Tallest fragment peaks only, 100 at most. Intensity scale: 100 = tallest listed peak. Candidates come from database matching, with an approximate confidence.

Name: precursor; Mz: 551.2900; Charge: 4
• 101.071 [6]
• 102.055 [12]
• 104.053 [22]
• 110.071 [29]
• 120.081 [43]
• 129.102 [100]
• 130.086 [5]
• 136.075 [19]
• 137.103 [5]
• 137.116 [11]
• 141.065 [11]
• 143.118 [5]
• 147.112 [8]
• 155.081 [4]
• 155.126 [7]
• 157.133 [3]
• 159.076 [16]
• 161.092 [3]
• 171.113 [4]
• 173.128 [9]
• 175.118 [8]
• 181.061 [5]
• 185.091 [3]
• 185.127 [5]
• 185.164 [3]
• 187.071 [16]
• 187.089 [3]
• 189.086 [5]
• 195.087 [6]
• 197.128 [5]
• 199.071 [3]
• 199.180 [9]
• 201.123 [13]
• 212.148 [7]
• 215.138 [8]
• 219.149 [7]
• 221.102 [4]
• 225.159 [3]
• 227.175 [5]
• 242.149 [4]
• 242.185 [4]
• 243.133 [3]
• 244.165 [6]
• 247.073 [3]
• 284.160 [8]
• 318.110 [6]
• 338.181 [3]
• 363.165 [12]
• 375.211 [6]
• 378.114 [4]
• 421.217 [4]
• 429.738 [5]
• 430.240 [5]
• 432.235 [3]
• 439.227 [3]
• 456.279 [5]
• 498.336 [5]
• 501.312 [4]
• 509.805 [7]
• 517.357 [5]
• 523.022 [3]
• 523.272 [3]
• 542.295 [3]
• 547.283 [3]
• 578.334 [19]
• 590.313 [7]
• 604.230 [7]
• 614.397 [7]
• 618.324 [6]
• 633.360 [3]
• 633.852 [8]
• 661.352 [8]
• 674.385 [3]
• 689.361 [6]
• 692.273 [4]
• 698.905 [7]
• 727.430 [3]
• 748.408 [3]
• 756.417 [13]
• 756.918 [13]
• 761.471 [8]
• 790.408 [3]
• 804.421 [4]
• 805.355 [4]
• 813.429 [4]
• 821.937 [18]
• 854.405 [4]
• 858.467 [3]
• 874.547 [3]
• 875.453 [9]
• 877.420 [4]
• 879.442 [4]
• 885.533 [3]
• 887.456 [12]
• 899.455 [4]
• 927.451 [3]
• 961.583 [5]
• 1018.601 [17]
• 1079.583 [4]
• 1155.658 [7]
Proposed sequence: LKGEMMDLQHGSLFLRTPK via the M+1 peak (prob. 0.90)
Share of listed intensity explained: 51% | Source protein: L-lactate dehydrogenase A chain (LDHA, P00338) | Species: Homo sapiens | Order not shown by the fragments: L1-K2, G3-E4, L8-Q9, R16-T17
Matched peaks:
ion	m/z
imm Q	101.071
imm E	102.055
imm M	104.053
imm H	110.071
imm F	120.081
y1-18	129.102
y1-17	130.086
y1	147.112
b2-17	225.159
b2	242.185
y2	244.165
int. GEM	318.110
int. MMD	378.114
y4	501.312
y9^2+	509.805
y10^2+	578.334
y5	614.397
y11-18^2+	633.360
y11-17^2+	633.852
y12^2+	698.905
y13^2+	756.417
y13^2+ isotope	756.918
y6	761.471
b7	805.355
y14-17^2+	813.429
y14^2+	821.937
y7	874.547
y15^2+	887.456
y8	961.583
y9	1018.601
y10	1155.658

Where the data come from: The biological source of the sample is Homo sapiens. Experimental condition: strain: HEK293; material: cells; extract: total proteome; method: SILAC labelling; fraction: 09. Cleaved with trypsin. Fragmentation = HCD.